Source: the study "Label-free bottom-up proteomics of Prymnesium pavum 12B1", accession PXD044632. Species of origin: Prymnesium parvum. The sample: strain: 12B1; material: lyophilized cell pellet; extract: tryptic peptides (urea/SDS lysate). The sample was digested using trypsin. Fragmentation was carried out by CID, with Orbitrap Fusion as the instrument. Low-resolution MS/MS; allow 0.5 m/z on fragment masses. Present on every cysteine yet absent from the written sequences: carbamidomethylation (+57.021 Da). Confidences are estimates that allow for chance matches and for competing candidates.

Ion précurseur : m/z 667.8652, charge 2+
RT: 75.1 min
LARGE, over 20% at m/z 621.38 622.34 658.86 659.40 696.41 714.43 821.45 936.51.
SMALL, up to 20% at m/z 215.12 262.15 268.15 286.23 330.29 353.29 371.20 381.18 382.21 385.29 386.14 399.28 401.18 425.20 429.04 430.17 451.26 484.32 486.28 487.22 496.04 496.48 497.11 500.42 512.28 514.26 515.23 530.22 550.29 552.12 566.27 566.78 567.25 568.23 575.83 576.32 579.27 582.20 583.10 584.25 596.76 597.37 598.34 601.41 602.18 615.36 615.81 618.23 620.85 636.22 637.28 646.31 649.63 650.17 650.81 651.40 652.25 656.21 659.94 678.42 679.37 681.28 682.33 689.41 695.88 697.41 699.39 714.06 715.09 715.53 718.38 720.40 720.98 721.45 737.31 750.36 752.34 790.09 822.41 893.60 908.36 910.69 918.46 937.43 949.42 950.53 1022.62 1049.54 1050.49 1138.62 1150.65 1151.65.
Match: IATLDTVPVYSR
Assignment confidence: 99%
Also possible: none in contention
Modified residues: none
Intensity explained: 66%
Bond coverage: 8 of 11
From protein: Ubiquitinyl hydrolase 1 (AB1Y20_016493, A0AB34IA71)
Residues: 114-125
Neutral mass: 1333.716 Da
Fragment matches:
* 262.15 = y2
* 425.20 = y3
* 621.38 = y5
* 720.40 = y6
* 821.45 = y7
* 936.51 = y8
* 1049.54 = y9
* 1150.65 = y10
* 575.83 = y10(2+)
* 286.23 = b3
* 399.28 = b4
* 514.26 = b5
* 615.36 = b6
* 714.43 = b7
* 918.46 = y8-H2O
* 268.15 = b3-H2O
* 381.18 = b4-H2O
* 597.37 = b6-H2O
* 696.41 = b7-H2O
* 371.20 = a4
* 658.86 = precursor-H2O(2+)
* 515.23 = b5 13C
* 598.34 = b6-H2O 13C
* 622.34 = y5 13C
* 697.41 = b7-H2O 13C
* 822.41 = y7 13C
* 937.43 = y8 13C
* 1050.49 = y9 13C
* 1151.65 = y10 13C